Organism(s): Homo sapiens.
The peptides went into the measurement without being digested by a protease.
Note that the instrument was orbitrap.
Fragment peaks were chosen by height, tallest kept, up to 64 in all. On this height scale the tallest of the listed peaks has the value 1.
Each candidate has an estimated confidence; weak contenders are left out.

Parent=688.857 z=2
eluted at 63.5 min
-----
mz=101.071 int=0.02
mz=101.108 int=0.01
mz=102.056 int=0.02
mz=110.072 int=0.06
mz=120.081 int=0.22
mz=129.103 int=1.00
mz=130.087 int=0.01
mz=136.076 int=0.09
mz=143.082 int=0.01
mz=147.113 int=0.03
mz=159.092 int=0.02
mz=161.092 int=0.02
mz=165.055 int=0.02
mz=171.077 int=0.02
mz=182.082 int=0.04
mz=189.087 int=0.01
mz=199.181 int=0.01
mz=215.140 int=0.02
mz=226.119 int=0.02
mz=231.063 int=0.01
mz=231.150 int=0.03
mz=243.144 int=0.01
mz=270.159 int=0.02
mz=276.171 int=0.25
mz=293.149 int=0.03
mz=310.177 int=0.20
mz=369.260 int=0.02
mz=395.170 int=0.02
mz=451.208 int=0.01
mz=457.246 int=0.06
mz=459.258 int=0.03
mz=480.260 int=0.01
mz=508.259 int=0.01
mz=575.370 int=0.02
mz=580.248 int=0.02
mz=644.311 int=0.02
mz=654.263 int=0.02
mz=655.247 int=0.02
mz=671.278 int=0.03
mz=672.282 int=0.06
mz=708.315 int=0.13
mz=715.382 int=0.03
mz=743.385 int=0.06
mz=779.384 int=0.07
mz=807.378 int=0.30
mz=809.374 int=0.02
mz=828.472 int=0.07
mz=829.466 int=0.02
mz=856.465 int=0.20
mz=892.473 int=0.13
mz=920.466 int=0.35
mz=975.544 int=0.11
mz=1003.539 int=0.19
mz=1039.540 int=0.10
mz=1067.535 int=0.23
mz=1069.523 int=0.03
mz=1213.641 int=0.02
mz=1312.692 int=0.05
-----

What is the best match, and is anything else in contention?
  RFM[Oxidation]EQVIFKY (0.99)

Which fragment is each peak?
101.071 -> Imm-Q; 101.108 -> Imm-K; 102.056 -> Imm-E; 120.081 -> Imm-F; 136.076 -> Imm-Y; 182.082 -> y(1); 293.149 -> y(2)-NH3; 310.177 -> y(2); 451.208 -> b(3); 457.246 -> y(3); 580.248 -> b(4); 644.311 -> b(5)-CH4SO; 708.315 -> b(5); 743.385 -> b(6)-CH4SO; 779.384 -> a(6); 807.378 -> b(6); 856.465 -> b(7)-CH4SO; 892.473 -> a(7); 920.466 -> b(7); 1003.539 -> b(8)-CH4SO; 1039.540 -> a(8); 1067.535 -> b(8)

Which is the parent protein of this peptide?
Actin-related protein 3 (ACTR3, P61158), residues 91 to 100.

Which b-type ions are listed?
b3, b4, b5, b6, b7 and b8.

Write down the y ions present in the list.
y1, y2 and y3.

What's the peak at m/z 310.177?
mz=310.177; ion=y(2); description=the last 2 residues (KY), charge 1+